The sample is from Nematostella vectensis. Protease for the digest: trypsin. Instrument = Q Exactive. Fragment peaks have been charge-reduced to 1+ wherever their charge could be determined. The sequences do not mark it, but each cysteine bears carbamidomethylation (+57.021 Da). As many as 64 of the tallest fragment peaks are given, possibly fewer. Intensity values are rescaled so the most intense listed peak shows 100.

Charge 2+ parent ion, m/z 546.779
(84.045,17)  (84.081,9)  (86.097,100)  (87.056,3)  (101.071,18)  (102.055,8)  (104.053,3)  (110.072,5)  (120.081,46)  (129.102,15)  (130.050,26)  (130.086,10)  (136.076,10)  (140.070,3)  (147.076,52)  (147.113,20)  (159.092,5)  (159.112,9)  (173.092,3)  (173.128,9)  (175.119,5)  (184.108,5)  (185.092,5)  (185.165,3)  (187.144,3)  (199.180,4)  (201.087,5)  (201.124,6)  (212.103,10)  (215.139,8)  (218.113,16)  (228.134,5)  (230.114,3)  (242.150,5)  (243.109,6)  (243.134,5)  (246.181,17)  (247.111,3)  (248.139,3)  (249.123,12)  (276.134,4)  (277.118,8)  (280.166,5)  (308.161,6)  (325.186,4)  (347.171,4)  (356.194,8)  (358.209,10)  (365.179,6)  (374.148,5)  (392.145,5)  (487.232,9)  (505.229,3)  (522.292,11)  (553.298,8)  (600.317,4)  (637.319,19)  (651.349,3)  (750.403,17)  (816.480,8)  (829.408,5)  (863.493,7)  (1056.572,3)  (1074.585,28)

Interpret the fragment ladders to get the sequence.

With m/z 546.779 and charge 2+, the precursor has a neutral mass of 1091.543 Da.

y ladder as read from the C-terminus, with water plus a proton (19.018) as the base:
y1 147.076: +128.058 = Q
y2 218.113: +71.037 = A
y3 365.179: +147.066 = F
Going from the last y ion to the whole peptide (MH+): 727.37 = a gap (residues unknown)

From the N-terminus, the b series, with one proton (1.007) as its origin:
b2 228.134: +227.127 = a gap (could be A + R, or L/I + N, or Q + V, in either order)
b3 356.194: +128.060 = Q
b4 487.232: +131.038 = M
b5 600.317: +113.085 = L/I

Given the precursor mass, the b ion at 600.317 and the y ion at 365.179 break bonds that are 128.06 apart: Q

What the steps support is [227.127 Da]QMLQFAQ; they leave the rest open. Any L could be I.

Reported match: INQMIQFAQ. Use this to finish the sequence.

- IN: calculated 227.127, observed 227.127
Its calculated mass is 1091.543 Da, and the precursor gives 1091.543.

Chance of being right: 99%
Fragment matches:
y1 147.08
y2 218.11
y3 365.18
b2 228.13
b3 356.19
b4 487.23
b5 600.32
y1-17 130.05
y2-17 201.09
y3-18 347.17
internal IQ 242.15
internal NQ 243.11
internal QF-28 248.14
internal QF 276.13
internal NQM 374.15
Q-17 immonium 84.05
L/I immonium 86.10
N immonium 87.06
Q immonium 101.07
M immonium 104.05
F immonium 120.08